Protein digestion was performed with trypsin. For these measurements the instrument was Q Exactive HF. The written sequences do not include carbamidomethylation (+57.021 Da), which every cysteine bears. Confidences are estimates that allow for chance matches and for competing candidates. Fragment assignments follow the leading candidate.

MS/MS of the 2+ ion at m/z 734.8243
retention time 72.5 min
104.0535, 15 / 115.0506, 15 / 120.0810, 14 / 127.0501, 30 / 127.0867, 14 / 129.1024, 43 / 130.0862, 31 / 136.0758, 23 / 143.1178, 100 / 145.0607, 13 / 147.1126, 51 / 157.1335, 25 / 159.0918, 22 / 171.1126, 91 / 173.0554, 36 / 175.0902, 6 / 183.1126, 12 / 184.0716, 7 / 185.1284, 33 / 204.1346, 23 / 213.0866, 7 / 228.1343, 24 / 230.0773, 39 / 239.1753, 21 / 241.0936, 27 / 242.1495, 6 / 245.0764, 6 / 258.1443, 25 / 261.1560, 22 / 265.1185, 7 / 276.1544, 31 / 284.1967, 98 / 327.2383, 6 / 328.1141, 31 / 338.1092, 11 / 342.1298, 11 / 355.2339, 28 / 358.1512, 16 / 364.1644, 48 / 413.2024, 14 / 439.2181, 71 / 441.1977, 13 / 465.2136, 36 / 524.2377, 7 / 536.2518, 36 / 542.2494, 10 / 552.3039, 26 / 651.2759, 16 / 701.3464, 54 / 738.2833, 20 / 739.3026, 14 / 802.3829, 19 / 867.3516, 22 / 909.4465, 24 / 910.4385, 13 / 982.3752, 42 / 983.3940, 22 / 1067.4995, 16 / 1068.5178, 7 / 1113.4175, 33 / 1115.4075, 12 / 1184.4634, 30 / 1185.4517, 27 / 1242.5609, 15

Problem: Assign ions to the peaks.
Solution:
m/z 147.11: y(1) +K
m/z 276.15: y(2) +E
m/z 439.22: y(3) +Y
m/z 552.30: y(4) +I
m/z 909.45: y(7) +GNW
m/z 173.06: b(2) +GD
m/z 230.08: b(3) +G
m/z 129.10: y(1)-18
m/z 130.09: y(1)-17
m/z 258.14: y(2)-18
m/z 145.06: a(2)
m/z 358.15: int GNW
m/z 136.08: imm Y
m/z 159.09: imm W

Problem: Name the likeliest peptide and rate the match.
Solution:
1. GDGGDGTGNWIYEK 99%

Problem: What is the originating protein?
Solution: Photosynthetic NDH subcomplex B 4 (LOC100800656, I1JWT6), residues 132 to 145 (shared; other genes: 2).